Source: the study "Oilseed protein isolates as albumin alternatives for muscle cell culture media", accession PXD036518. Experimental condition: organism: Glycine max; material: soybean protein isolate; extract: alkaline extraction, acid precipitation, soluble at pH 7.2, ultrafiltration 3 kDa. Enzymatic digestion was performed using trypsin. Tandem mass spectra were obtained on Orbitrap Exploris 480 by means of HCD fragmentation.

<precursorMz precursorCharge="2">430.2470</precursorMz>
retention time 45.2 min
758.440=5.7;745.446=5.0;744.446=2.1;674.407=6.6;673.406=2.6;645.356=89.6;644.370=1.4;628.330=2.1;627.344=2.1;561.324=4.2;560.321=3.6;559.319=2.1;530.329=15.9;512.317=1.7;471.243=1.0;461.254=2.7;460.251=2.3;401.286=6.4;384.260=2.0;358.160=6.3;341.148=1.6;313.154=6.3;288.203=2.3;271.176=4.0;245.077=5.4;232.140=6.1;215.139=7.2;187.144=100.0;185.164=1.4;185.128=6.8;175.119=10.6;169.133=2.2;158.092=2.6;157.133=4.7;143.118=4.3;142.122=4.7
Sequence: TIDELLR, probability 60% / TIDQ(deam)LLR, probability 25%
Observed mass: 858.479 Da
Peaks accounted for for the leading candidate:
158.092,y1-NH3
175.119,y1
187.144,a2
215.139,b2
245.077,internal DE
271.176,y2-NH3
288.203,y2
358.160,internal IDE
384.260,y3-NH3
401.286,y3
471.243,internal IDEL
512.317,y4-H2O
530.329,y4
627.344,y5-H2O
628.330,y5-NH3
645.356,y5
758.440,y6